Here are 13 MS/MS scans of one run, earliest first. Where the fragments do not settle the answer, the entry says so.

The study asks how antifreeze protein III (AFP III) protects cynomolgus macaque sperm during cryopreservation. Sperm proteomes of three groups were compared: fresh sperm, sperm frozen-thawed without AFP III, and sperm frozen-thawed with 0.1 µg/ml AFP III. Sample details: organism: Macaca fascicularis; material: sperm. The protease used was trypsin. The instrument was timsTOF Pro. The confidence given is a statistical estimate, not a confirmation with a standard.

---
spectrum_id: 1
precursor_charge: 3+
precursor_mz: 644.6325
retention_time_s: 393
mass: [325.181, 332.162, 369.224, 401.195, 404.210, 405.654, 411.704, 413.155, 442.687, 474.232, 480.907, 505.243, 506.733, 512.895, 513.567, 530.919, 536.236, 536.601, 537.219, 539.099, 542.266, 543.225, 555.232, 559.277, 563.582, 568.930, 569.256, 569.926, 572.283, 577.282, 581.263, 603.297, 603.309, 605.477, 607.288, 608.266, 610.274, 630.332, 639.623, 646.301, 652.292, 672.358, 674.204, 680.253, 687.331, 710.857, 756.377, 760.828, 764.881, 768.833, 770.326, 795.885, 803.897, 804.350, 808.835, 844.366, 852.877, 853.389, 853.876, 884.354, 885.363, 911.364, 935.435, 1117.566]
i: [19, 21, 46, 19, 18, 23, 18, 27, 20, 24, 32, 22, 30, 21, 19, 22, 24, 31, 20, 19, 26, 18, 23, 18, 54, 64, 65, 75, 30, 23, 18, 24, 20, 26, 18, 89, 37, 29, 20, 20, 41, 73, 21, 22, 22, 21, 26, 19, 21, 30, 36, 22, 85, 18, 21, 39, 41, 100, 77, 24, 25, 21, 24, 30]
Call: NLPAPHSPPHNPHS(ph)PPR, very high
Modifications: phosphorylation on S14
Precursor neutral mass: 1930.876 Da
Order not fixed by the main ion series: N1-L2, P5-H6, P8-H10, P12-S14, P15-R17
Fragment ions: {"b3": 325.18, "y3": 369.22, "y7++": 442.69, "y10-H3PO4++": 559.28, "y10++": 608.27, "b6": 630.33, "y6-H3PO4": 672.36, "y13++": 768.83, "y6": 770.33, "y15-H3PO4++": 803.90, "y14++": 804.35, "y15-NH3++": 844.37, "y15++": 852.88, "y7": 884.35, "y7 iso1": 885.36, "y10-H3PO4": 1117.57}

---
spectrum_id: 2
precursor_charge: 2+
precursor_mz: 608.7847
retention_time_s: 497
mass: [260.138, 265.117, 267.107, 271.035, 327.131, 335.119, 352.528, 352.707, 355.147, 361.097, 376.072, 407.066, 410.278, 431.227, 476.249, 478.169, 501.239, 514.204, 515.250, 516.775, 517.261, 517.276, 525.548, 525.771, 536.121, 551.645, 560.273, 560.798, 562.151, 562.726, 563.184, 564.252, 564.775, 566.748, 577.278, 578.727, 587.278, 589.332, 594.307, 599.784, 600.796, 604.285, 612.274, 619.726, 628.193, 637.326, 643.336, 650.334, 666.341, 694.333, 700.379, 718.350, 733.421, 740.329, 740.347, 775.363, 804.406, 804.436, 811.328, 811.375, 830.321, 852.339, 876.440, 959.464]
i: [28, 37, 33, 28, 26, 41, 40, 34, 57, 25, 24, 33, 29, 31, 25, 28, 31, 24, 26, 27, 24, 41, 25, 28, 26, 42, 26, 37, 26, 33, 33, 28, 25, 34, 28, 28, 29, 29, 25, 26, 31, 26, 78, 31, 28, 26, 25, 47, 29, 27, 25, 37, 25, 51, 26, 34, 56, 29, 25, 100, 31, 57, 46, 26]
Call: EYLAQGENHR, low
Precursor neutral mass: 1215.555 Da
Fragment ions: {"a2": 265.12, "b5-H2O": 587.28, "prec-H2O++": 599.78, "y5": 612.27, "y6": 740.35, "y7": 811.38}

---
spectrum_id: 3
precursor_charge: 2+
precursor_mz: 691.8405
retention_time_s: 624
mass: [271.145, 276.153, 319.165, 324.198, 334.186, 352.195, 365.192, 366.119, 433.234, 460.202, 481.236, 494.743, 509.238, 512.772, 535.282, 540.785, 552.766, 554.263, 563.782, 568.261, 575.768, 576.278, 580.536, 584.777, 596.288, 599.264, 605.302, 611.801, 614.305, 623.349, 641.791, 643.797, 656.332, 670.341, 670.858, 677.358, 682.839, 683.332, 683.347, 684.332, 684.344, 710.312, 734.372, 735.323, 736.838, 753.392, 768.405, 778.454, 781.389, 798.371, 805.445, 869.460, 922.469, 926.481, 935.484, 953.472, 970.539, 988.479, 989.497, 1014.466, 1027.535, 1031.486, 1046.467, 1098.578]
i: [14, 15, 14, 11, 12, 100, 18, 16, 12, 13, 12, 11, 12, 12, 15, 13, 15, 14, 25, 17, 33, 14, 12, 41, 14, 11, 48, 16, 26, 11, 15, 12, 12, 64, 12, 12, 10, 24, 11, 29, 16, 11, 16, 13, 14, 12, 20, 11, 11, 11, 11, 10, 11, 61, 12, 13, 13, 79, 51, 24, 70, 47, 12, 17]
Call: TLHPDLGTDK(carb)DK, very low
Precursor neutral mass: 1381.666 Da
Fragment ions: {"a3": 324.20, "b3-H2O": 334.19, "b3": 352.20, "y3": 433.23, "b10-NH3++": 552.77, "y10-H2O++": 575.77, "y10++": 584.78, "internal PDLGTD": 599.26, "b6": 677.36, "prec-H2O++": 682.84, "prec-NH3++": 683.33, "b7": 734.37, "y9-NH3": 1014.47, "y9": 1031.49}

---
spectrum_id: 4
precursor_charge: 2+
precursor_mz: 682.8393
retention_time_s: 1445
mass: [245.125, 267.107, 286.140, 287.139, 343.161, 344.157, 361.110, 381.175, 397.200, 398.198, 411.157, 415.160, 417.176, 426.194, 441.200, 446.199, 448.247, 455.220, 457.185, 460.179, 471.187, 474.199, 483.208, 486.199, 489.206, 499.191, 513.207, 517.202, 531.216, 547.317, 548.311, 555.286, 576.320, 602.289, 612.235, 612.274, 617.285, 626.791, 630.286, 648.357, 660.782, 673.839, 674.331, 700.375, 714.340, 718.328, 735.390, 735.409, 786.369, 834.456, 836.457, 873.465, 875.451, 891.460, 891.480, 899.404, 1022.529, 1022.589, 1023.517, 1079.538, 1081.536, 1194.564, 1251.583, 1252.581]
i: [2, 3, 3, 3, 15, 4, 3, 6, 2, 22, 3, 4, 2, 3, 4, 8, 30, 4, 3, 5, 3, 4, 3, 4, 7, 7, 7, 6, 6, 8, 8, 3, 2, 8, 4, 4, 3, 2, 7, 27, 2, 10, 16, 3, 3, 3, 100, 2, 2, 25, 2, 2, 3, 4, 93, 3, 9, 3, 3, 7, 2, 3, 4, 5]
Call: LGDGMGVSTVTATR, very high
Modifications: none
Precursor neutral mass: 1363.664 Da
Order not fixed by the main ion series: T11-R14
Fragment ions: {"b3": 286.14, "b4": 343.16, "a5": 446.20, "y4": 448.25, "b5": 474.20, "b6-H2O": 513.21, "b6": 531.22, "y5": 547.32, "a7": 602.29, "b7-H2O": 612.27, "y13-H2O++": 617.29, "b7": 630.29, "y6": 648.36, "prec-H2O++": 673.84, "prec-NH3++": 674.33, "y7": 735.39, "y8": 834.46, "y9-H2O": 873.47, "y9": 891.48, "b10-H2O": 899.40, "y10": 1022.53, "y11": 1079.54, "y12": 1194.56, "y13": 1251.58, "y13 iso1": 1252.58}

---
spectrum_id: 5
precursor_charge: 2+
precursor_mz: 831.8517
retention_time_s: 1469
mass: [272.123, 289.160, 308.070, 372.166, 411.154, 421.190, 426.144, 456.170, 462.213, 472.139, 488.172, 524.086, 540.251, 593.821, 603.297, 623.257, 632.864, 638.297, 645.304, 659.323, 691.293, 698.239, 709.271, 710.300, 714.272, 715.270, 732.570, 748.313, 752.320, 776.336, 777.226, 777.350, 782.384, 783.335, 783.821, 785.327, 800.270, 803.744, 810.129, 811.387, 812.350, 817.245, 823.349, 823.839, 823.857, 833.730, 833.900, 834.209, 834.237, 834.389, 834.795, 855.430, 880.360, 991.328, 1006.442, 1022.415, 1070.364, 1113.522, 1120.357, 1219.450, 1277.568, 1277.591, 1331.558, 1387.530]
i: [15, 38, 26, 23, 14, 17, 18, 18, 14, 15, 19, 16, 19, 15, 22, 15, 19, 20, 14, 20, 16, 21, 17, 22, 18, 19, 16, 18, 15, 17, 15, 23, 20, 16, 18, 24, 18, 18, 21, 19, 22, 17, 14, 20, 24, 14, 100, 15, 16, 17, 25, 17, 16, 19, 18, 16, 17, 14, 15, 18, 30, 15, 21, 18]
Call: PAYHAENYSPEDNR, low
Precursor neutral mass: 1661.689 Da
Fragment ions: {"y2": 289.16, "b5": 540.25, "b7": 783.34, "prec-NH3++": 823.35, "prec-NH3++ iso1": 823.86, "y11": 1331.56}

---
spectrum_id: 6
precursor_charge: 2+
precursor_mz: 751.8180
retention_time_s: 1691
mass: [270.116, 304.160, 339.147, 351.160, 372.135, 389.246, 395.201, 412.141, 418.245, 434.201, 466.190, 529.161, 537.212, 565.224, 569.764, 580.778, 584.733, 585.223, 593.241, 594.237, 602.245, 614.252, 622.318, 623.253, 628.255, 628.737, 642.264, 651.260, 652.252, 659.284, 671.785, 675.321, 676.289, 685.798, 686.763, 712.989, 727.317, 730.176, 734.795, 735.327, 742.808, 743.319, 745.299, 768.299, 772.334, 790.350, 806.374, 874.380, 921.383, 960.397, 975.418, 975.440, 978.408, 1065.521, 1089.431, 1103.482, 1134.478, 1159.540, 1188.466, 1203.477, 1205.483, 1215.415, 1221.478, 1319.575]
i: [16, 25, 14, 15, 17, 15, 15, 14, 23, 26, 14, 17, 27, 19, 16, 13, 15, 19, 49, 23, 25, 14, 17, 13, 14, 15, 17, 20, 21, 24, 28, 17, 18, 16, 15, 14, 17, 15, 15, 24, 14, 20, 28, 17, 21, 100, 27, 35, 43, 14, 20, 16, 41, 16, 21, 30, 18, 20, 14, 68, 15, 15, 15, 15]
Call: DAINQ(-nh3)GMDEELER, low; or DAIN(-nh3)QGMDEELER, very low
These differ only in where the modification sits.
Precursor neutral mass: 1501.621 Da
Fragment ions for the leading candidate: {"y2": 304.16, "b6-NH3": 565.22, "y10-H2O++": 593.24, "y10++": 602.25, "y5": 675.32, "y12-NH3++": 685.80, "prec-H2O++": 742.81, "y6-H2O": 772.33, "y6": 790.35, "y7": 921.38, "y8-H2O": 960.40, "y8": 978.41, "y9": 1089.43, "y10": 1203.48}

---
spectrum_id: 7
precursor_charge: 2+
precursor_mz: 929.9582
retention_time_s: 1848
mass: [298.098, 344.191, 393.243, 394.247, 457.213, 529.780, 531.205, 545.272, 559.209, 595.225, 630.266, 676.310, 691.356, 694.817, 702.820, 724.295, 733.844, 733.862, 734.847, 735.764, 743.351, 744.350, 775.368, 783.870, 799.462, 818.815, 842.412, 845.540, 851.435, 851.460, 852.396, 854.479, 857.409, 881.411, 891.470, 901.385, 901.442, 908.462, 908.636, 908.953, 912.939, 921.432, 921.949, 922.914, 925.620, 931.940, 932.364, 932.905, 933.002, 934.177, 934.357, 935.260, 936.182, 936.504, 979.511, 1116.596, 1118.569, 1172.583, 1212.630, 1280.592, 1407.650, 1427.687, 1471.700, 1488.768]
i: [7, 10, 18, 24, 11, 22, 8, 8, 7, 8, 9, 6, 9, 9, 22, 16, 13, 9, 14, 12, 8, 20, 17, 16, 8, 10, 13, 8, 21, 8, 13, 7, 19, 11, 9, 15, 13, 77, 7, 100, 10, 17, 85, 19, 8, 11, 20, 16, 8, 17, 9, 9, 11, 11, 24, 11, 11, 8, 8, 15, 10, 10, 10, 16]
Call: GTNVEELHQSAK(carb)EVFK, very low
Precursor neutral mass: 1857.902 Da
Fragment ions: {"y3": 393.24, "b6": 630.27, "b13++": 733.84, "b7": 743.35, "y14-NH3++": 842.41, "y7": 851.46, "y15++": 901.44, "prec-NH3++": 921.43, "y8": 979.51, "y9": 1116.60, "y10-NH3": 1212.63}

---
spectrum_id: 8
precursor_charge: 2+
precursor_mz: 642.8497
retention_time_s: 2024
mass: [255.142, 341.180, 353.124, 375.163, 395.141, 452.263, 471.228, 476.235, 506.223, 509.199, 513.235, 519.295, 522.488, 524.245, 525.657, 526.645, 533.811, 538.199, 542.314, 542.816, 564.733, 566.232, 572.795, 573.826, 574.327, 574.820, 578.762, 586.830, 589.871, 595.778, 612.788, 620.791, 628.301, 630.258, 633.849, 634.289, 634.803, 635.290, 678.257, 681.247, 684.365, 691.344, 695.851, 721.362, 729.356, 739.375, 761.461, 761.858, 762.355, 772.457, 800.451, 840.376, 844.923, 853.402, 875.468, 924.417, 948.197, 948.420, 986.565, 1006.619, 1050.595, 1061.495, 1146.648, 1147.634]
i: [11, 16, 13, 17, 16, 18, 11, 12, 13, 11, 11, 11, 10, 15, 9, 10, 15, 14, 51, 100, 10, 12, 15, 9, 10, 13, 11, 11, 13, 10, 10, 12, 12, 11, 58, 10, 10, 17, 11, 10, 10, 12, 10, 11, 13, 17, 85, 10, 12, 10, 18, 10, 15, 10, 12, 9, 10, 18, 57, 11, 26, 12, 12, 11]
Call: GGSPPQPVLPAHK, moderate
Precursor neutral mass: 1283.685 Da
Fragment ions: {"y4": 452.26, "b6-H2O": 506.22, "b6": 524.25, "y10-NH3++": 533.81, "y10++": 542.31, "prec-H2O++": 633.85, "y7": 761.46, "y9": 986.57}

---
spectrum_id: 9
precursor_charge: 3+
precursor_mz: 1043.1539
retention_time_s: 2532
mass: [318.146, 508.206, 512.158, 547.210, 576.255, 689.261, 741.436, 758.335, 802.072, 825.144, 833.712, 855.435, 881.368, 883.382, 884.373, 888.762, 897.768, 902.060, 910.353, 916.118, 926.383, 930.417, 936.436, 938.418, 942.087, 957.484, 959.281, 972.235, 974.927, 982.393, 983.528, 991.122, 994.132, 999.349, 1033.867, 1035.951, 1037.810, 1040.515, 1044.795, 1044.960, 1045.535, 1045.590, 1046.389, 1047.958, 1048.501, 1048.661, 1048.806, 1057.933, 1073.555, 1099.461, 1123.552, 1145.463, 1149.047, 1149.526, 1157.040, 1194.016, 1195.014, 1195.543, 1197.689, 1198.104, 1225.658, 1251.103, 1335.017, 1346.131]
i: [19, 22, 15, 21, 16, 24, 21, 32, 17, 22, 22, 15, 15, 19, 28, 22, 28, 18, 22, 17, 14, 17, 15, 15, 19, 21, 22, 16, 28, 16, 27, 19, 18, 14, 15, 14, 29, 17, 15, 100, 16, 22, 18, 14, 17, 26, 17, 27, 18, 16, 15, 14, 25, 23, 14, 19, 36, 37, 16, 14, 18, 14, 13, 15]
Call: not identified
Precursor neutral mass: 3126.440 Da

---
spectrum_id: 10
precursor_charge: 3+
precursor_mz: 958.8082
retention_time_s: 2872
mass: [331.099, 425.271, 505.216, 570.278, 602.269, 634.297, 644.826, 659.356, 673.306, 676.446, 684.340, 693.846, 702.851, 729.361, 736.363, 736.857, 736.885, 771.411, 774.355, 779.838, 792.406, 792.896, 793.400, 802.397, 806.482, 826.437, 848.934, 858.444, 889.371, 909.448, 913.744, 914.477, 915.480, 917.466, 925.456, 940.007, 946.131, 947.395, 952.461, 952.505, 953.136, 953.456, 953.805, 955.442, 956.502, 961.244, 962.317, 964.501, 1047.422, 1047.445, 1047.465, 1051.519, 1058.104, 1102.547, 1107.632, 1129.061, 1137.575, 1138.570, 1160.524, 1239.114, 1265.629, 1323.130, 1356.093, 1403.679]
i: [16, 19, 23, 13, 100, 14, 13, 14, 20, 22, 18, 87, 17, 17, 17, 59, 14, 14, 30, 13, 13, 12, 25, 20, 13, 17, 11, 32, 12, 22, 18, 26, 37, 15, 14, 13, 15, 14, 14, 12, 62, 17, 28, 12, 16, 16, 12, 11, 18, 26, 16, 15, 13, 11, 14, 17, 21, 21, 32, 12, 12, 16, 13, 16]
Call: LLRPPVESYC(cam)STPTLLTGDTAPEDNK, high
Modifications: carbamidomethylation on C10
Precursor neutral mass: 2873.403 Da
Order not fixed by the main ion series: L1-V6, E7-T12, P13-L15, T17-G18, E23-K26
Fragment ions: {"internal PTLL": 425.27, "y4": 505.22, "y5": 602.27, "y6": 673.31, "b6": 676.45, "b12-NH3++": 693.85, "y14++": 736.36, "y7": 774.36, "b14-H2O++": 792.41, "b14-NH3++": 792.90, "b15-H2O++": 848.93, "y8": 889.37, "b16++": 914.48, "prec-NH3+++": 953.14, "b17-NH3++": 956.50, "y10": 1047.47, "y11": 1160.52, "b12": 1403.68}

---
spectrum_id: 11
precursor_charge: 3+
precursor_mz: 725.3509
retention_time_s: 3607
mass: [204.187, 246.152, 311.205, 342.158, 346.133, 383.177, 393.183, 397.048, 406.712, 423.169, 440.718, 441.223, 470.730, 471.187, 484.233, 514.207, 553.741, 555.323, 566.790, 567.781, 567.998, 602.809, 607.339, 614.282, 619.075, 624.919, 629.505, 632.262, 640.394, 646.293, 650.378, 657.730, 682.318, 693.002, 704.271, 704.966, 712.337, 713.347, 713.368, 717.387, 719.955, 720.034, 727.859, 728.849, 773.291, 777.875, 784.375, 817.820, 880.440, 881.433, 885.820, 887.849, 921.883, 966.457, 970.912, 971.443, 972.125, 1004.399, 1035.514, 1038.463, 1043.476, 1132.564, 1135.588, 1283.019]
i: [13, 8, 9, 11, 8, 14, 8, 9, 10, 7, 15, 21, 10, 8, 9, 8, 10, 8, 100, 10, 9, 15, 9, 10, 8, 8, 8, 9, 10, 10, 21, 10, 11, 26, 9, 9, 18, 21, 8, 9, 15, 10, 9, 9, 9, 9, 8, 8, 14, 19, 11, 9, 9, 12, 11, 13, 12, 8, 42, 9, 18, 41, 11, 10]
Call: VPADTEVVC(cam)APPT(-h2o)AYIDFAR, very low; or VPADTEVVC(cam)APPTAYID(-h2o)FAR, very low
These differ only in where the modification sits.
Precursor neutral mass: 2173.031 Da
Fragment ions for the leading candidate: {"y2": 246.15, "b5": 484.23, "internal PADTE": 514.21, "y10++": 566.79, "y12++": 682.32, "b7": 712.34, "b9": 971.44, "y9": 1035.51, "y10": 1132.56}

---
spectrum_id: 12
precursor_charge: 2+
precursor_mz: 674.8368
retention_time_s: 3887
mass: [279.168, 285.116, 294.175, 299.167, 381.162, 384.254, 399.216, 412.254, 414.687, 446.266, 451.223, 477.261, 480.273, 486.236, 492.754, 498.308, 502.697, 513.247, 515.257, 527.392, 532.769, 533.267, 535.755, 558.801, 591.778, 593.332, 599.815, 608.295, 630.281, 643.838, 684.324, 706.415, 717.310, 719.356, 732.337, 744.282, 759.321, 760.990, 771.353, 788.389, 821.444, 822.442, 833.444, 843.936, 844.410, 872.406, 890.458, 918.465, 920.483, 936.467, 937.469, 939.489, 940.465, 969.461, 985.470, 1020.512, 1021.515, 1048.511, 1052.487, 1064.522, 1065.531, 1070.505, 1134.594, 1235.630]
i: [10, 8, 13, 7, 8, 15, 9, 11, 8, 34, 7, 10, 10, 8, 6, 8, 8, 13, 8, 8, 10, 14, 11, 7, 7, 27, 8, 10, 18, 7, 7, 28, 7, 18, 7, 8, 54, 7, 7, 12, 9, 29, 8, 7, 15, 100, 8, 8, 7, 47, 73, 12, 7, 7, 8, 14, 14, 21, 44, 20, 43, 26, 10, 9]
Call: TYLDHEIPTLF, high
Modifications: none
Precursor neutral mass: 1347.659 Da
Order not fixed by the main ion series: T1-L3, D4-H5, L10-F11
Fragment ions: {"y2": 279.17, "y4": 477.26, "y8++": 486.24, "b9++": 535.76, "b5": 630.28, "b6": 759.32, "a7": 844.41, "b7": 872.41, "b8": 969.46, "b9-H2O": 1052.49, "b9": 1070.51}

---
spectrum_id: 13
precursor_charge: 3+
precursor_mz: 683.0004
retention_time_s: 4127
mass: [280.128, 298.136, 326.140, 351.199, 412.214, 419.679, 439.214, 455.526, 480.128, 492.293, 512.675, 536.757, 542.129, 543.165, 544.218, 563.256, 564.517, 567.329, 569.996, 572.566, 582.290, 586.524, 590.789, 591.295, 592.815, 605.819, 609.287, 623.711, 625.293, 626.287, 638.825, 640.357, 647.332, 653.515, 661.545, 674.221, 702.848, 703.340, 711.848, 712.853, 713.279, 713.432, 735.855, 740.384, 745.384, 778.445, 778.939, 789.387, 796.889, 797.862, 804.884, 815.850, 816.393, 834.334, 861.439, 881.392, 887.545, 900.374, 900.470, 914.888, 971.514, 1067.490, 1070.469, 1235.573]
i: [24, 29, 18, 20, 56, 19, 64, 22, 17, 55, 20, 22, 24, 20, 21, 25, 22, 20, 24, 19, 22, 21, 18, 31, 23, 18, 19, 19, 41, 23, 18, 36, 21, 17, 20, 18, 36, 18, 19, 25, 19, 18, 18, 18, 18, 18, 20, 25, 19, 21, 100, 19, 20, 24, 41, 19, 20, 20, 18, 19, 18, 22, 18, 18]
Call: (pyro)-EDVIWELLNHAQEHFGK, moderate
Precursor neutral mass: 2045.979 Da
Fragment ions: {"a3": 298.14, "y3": 351.20, "b4": 439.21, "y10++": 590.79, "b5": 625.29, "y11-NH3++": 638.83, "y11++": 647.33, "y12-H2O++": 702.85, "y12-NH3++": 703.34, "y12++": 711.85, "y13++": 804.88, "y7": 816.39, "y14++": 861.44, "y9": 1067.49}